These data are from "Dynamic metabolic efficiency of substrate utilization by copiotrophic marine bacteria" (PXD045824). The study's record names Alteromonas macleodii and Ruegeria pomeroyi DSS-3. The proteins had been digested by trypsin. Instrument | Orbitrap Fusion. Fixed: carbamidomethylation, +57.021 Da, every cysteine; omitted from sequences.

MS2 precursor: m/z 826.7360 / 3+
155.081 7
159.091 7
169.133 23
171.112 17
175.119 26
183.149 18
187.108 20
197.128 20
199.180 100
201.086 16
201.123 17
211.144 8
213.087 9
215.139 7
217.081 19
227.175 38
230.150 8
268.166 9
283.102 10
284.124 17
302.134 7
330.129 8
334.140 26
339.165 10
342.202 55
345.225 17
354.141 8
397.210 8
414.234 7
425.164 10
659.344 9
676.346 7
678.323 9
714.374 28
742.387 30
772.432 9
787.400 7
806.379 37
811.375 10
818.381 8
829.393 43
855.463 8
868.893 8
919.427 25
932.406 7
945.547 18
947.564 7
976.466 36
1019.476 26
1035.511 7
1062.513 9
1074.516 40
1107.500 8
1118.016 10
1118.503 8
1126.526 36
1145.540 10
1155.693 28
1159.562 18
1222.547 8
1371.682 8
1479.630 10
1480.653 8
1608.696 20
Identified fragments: 414.234 [y4]; 714.374 [y7]; 829.393 [y8]; 976.466 [y9]; 1107.500 [y10]; 1222.547 [y11]; 1479.630 [y13]; 1608.696 [y14]; 868.893 [y15^2]; 919.427 [y16^2]; 1019.476 [y18^2]; 1126.526 [y20^2]; 227.175 [b2]; 342.202 [b3]; 1371.682 [b12]; 397.210 [y4-NH3]; 1118.016 [y20-NH3^2]; 199.180 [a2]; 171.112 [int. AV]; 187.108 [int. VS]; 197.128 [int. LT-H2O]; 201.123 [int. SL]; 215.139 [int. LT]; 230.150 [int. TK]; 284.124 [int. SVN[Ammonia-loss]]; 302.134 [int. DVS]
Possible peptides:
#1 IIDVSLTKEEQDMFDNSVN[Ammonia-loss]AVK: 0.65
#2 something unlisted: 0.35
Neutral mass: 2477.186 Da